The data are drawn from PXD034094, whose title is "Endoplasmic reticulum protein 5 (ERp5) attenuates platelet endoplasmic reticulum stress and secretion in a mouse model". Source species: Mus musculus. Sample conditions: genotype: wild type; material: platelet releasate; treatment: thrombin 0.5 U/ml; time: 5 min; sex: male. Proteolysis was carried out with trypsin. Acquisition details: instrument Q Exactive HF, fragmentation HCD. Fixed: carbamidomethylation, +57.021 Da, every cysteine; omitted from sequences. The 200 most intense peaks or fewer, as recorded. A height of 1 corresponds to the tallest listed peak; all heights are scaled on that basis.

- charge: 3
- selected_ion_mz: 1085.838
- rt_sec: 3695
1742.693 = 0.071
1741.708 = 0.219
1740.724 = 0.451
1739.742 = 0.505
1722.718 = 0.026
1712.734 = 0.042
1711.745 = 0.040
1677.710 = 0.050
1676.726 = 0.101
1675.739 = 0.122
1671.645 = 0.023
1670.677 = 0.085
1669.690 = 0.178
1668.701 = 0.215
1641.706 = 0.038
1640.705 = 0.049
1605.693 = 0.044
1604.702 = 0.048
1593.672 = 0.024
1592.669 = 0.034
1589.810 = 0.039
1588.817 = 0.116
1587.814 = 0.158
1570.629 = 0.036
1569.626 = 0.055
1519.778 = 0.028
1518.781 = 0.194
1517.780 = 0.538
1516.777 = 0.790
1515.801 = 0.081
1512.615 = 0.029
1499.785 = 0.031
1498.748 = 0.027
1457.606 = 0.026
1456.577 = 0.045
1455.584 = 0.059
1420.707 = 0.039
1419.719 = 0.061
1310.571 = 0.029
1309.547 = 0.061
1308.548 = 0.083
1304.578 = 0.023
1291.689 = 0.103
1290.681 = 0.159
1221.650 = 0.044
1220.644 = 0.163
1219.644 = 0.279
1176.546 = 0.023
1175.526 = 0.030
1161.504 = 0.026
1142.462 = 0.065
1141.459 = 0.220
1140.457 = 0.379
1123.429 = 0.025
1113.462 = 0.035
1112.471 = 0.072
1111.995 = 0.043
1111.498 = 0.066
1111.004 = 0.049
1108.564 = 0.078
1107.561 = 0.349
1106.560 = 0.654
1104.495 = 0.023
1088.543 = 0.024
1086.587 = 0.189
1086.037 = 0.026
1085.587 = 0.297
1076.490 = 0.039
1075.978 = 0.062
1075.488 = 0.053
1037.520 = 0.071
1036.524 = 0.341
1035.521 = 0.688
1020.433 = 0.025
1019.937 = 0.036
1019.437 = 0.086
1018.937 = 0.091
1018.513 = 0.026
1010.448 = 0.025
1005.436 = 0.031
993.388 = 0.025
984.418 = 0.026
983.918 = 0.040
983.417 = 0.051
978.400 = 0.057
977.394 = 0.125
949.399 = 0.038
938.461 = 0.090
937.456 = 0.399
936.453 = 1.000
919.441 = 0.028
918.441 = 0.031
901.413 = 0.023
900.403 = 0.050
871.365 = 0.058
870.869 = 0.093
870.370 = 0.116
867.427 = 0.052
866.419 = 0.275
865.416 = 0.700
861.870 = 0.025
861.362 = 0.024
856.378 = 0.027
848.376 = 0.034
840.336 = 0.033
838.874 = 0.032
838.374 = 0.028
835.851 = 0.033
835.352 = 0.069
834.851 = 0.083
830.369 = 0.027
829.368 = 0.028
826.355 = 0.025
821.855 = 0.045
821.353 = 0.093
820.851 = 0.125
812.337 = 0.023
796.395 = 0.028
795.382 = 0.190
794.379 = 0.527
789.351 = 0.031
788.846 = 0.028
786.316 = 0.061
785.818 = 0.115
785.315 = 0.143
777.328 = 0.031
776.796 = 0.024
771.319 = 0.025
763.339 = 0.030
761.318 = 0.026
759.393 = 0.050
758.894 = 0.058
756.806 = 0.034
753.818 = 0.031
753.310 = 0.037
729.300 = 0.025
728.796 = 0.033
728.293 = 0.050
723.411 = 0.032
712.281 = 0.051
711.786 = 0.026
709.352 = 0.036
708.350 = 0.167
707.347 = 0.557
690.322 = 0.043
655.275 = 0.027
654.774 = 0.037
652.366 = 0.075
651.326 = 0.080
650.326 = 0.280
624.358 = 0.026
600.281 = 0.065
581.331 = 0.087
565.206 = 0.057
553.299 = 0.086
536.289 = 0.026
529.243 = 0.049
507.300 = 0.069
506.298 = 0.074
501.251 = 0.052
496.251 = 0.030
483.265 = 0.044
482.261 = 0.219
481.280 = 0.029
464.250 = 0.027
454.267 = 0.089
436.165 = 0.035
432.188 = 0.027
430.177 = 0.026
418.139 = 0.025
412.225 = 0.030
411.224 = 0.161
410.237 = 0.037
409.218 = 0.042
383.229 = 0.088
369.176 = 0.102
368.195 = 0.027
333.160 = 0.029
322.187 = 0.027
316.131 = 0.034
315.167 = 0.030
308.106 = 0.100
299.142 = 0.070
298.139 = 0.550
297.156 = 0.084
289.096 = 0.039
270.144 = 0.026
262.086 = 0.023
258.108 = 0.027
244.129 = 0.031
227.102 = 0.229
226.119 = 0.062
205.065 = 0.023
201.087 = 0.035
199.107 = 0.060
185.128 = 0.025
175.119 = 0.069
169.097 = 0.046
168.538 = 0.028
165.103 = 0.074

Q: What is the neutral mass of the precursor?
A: The calculation (m/z − 1.00728) × 3 returns 3254.492 Da.

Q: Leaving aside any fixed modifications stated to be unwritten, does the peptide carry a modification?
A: Yes, this peptide has oxidation on M11 and deamidation on Q17.

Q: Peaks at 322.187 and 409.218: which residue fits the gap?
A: The two peaks differ by 87.031; this matches serine (S), residue mass 87.032.

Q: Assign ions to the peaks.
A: 175.119 y1, 322.187 y2, 409.218 y3, 496.251 y4, 650.326 y6, 707.347 y7, 794.379 y8, 865.416 y9, 936.453 y10, 1035.521 y11, 1106.560 y12, 1219.644 y13, 1290.681 y14, 1419.719 y15, 1516.777 y16, 758.894 y16^2, 1587.814 y17, 308.106 b2, 436.165 b3, 565.206 b4, 712.281 b5, 840.336 b6, 977.394 b7, 1140.457 b8, 1308.548 b10, 654.774 b10^2, 1455.584 b11, 728.293 b11^2, 1512.615 b12, 756.806 b12^2, 1569.626 b13, 785.315 b13^2, 1668.701 b14, 834.851 b14^2, 1739.742 b15, 870.370 b15^2, 983.417 b17^2, 1018.937 b18^2, 1111.004 b20^2, 690.322 y7-NH3, 918.441 y10-H2O, 1088.543 y12-H2O, 1123.429 b8-NH3, 776.796 b13-NH3^2, 1604.702 b14-CH4SO, 1675.739 b15-CH4SO, 1722.718 b15-NH3, 861.362 b15-H2O^2, 812.337 a6, 949.399 a7, 1640.705 a14, 1711.745 a15, 169.097 int PA, 185.128 int AL, 199.107 int PQ(+0.98)-CO, 201.087 int Q(+0.98)A, 205.065 int M(+15.99)G, 227.102 int PQ(+0.98), 258.108 int QE, 262.086 int M(+15.99)GG, 289.096 int CQ, 298.139 int APQ(+0.98), 316.131 int PAM(+15.99), 369.176 int APQ(+0.98)A, 411.224 int PQ(+0.98)AL, 418.139 int CQE, 430.177 int PAM(+15.99)GG, 482.261 int PQ(+0.98)ALA, 529.243 int PAM(+15.99)GGV, 581.331 int PQ(+0.98)ALAV, 299.142 int APQ(+0.98) 13C, 412.225 int PQ(+0.98)AL 13C, 483.265 int PQ(+0.98)ALA 13C, 651.326 y6 13C, 655.275 b10^2 13C, 708.350 y7 13C, 709.352 y7 13C2, 728.796 b11^2 13C, 729.300 b11^2 13C2, 759.393 y16^2 13C, 785.818 b13^2 13C, 786.316 b13^2 13C2, 795.382 y8 13C, 835.352 b14^2 13C, 835.851 b14^2 13C2, 861.870 b15-H2O^2 13C, 866.419 y9 13C, 867.427 y9 13C2, 870.869 b15^2 13C, 871.365 b15^2 13C2, 919.441 y10-H2O 13C, 937.456 y10 13C, 938.461 y10 13C2, 978.400 b7 13C, 983.918 b17^2 13C, 984.418 b17^2 13C2, 1019.437 b18^2 13C, 1019.937 b18^2 13C2, 1020.433 b18^2 13C3, 1036.524 y11 13C, 1037.520 y11 13C2, 1107.561 y12 13C, 1108.564 y12 13C2, 1111.498 b20^2 13C, 1111.995 b20^2 13C2, 1141.459 b8 13C, 1142.462 b8 13C2, 1220.644 y13 13C, 1221.650 y13 13C2, 1291.689 y14 13C, 1309.547 b10 13C, 1456.577 b11 13C, 1517.780 y16 13C, 1518.781 y16 13C2, 1519.778 y16 13C3, 1570.629 b13 13C, 1588.817 y17 13C, 1589.810 y17 13C2, 1605.693 b14-CH4SO 13C, 1641.706 a14 13C, 1712.734 a15 13C

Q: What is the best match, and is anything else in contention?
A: FCQEFQHYPAM(+15.99)GGVAPQ(+0.98)ALAVAASGPGSSFR
Confidence in the match: near certain